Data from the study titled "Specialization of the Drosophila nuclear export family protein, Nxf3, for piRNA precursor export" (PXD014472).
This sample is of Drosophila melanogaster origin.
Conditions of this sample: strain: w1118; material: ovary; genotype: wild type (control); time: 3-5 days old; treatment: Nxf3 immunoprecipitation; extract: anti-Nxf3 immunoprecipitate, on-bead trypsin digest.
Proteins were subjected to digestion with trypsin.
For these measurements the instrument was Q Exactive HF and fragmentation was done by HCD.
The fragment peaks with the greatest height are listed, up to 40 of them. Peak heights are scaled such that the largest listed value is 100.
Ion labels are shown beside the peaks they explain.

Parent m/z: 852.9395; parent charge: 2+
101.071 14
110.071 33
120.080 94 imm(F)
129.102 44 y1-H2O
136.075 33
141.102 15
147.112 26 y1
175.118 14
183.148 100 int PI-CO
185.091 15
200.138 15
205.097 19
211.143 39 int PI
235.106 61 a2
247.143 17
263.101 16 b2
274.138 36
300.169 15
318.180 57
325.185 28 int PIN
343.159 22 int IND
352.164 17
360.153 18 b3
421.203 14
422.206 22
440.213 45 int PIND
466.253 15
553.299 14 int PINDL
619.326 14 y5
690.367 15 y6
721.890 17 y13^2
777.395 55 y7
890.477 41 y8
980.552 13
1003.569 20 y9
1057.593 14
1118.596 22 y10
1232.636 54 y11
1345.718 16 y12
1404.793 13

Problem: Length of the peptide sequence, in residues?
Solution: Its length is 15 residues.

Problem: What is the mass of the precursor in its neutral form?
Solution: 1703.864 Da, from (m/z − 1.00728) × 2.

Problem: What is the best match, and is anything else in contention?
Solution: {"DFPINDLLSATELEK": "99%"}

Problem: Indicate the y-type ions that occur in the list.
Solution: y1, y5, y6, y7, y8, y9, y10, y11, y12 and y13.

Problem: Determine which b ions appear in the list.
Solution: b2 and b3.

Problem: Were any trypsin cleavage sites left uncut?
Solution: Zero.

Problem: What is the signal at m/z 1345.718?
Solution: At m/z 1345.718 the ion is y12, which denotes the last 12 residues (INDLLSATELEK), charge 1+.